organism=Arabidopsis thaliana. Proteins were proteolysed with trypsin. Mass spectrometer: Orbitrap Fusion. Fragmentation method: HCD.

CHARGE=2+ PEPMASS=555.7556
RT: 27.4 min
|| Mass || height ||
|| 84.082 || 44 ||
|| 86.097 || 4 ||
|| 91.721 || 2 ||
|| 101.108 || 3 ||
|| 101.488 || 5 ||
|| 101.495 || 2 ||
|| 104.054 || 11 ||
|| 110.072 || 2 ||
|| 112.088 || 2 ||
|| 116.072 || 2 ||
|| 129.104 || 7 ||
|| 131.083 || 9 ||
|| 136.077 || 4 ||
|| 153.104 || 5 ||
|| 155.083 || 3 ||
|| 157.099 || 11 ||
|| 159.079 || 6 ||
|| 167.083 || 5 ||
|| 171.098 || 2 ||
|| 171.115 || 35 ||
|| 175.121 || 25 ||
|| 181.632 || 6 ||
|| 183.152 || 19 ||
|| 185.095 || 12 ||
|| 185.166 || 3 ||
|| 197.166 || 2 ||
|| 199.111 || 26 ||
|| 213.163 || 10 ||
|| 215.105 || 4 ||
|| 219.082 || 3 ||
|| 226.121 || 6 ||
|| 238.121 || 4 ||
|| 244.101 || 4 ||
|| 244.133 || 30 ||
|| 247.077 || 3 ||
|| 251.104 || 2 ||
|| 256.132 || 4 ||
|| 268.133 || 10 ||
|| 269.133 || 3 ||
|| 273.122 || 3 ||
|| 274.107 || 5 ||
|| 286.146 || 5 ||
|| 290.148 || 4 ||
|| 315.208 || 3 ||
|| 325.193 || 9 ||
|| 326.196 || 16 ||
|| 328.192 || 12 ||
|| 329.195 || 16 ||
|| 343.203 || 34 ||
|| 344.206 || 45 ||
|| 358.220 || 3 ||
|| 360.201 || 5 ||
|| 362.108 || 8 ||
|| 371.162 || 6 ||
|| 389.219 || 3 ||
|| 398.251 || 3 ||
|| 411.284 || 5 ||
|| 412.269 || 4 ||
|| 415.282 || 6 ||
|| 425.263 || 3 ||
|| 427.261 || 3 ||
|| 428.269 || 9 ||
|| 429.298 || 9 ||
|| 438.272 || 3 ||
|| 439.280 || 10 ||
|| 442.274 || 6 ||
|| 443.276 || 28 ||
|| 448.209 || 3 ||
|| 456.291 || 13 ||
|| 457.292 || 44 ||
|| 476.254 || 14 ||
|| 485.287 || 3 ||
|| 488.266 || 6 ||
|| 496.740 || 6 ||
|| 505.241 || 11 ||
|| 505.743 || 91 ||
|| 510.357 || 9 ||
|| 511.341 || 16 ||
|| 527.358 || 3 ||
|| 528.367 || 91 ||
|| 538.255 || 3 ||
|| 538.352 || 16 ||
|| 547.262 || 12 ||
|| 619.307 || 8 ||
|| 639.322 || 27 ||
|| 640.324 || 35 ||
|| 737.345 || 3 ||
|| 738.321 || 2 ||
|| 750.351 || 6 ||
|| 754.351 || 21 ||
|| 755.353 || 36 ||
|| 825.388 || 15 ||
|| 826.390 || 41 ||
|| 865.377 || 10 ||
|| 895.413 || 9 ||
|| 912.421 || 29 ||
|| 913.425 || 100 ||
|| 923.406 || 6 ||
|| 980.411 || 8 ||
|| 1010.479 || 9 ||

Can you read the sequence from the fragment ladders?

Precursor record: m/z 555.7556 | charge 2+ | neutral mass 1109.497 Da.

y series from the C-terminal end, starting value H2O + H+ (19.018):
y1 175.121: +156.103 = R
y2 290.148: +115.027 = D
y3 389.219: +99.071 = V
y4 476.254: +87.035 = S
y5 639.322: +163.068 = Y
y6 754.351: +115.029 = D
y7 825.388: +71.037 = A
y8 912.421: +87.033 = S
Gap from the last y ion to MH+: 198.08 = maybe P + T; order not shown

b series, read from the N-terminus, beginning at a proton (1.007):
b2 199.111: +198.104 = maybe P + T; order not shown
b3 286.146: +87.035 = S

Combined: [gap 198.104]SADYSVDR. These steps give only the mass of each gap.

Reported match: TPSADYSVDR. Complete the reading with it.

TP weighs 198.100, for the gap of 198.104.
Total: 1109.499 Da calculated, 1109.497 Da from the precursor.

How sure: 99%
Peak identities: 171.115 a2, 912.421 y8, 639.322 y5, 199.111 b2, 175.121 y1, 754.351 y6, 825.388 y7, 476.254 y4, 505.241 y9^2+, 268.133 b3-H2O, 286.146 b3, 290.148 y2, 136.077 imm(Y), 389.219 y3, 273.122 y2-NH3, 112.088 imm(R-NH3)